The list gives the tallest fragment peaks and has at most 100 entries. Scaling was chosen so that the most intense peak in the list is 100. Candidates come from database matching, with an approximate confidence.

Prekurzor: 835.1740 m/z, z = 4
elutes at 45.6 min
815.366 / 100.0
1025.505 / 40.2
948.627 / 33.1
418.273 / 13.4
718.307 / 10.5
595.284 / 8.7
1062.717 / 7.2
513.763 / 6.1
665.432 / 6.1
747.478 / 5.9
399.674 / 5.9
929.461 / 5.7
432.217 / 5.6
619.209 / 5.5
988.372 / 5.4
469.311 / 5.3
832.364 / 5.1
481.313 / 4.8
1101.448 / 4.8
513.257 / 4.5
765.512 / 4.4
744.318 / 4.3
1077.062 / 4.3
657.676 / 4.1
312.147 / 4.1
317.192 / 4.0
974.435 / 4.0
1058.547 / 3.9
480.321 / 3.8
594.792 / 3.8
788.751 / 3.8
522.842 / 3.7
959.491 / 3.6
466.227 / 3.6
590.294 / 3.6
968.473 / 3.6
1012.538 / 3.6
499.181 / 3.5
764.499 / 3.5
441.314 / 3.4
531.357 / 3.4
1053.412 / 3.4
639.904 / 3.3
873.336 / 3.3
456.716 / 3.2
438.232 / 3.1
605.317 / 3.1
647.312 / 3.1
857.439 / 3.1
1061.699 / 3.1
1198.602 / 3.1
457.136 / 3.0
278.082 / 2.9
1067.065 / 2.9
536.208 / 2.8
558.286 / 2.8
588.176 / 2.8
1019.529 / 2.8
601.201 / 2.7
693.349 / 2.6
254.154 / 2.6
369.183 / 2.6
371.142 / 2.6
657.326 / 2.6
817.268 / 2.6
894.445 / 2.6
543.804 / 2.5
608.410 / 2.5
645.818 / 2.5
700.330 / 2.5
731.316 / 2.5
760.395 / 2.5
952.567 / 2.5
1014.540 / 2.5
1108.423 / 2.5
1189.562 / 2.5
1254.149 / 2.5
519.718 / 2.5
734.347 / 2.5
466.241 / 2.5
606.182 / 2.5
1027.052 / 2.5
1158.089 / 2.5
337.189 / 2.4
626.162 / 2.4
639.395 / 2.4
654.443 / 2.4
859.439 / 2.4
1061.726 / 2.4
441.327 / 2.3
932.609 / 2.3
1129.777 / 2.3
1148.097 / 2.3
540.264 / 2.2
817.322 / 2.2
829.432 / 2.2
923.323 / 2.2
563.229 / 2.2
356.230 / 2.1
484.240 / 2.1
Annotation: 317.192 [y3 +AAR], 432.217 [y4 +D], 718.307 [y7 +GND], 815.366 [y8 +P], 1025.505 [y10 +PI], 513.257 [y10++], 594.792 [y11++ +Y], 356.230 [b3 +KLN], 469.311 [b4 +I], 665.432 [b6 +PV], 764.499 [b7 +V], 418.273 [b8++ +A], 948.627 [b9 +I], 1061.699 [b10 +L], 531.357 [b10++], 639.395 [b12++ +DT], 399.674 [y8-NH3++], 693.349 [y13-NH3++], 747.478 [b7-NH3], 522.842 [b10-NH3++], 959.491 [b18-H2O++], 1067.065 [b20-NH3++], 1148.097 [b21-H2O++], 480.321 [PVVAI internal], 484.240 [PDGIT internal], 499.181 [PGNDD internal]
Candidate peptides:
- KLNIPVVAILDTNC[+57.0215]DPDGITYPIPGNDDAAR - 90%
PTMs: carbamidomethylation on C14 | Bond coverage: 14 of 30 | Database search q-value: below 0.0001 | Protein match: Small ribosomal subunit protein uS2 (rpsB, B8GWS3) | Residues: 179-209

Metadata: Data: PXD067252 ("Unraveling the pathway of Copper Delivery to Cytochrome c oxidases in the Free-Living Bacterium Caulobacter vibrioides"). The biological material was derived from Caulobacter vibrioides NA1000. Recorded for this sample: strain: NA1000; material: whole cells. Digest: trypsin. The peptides were measured on timsTOF Pro.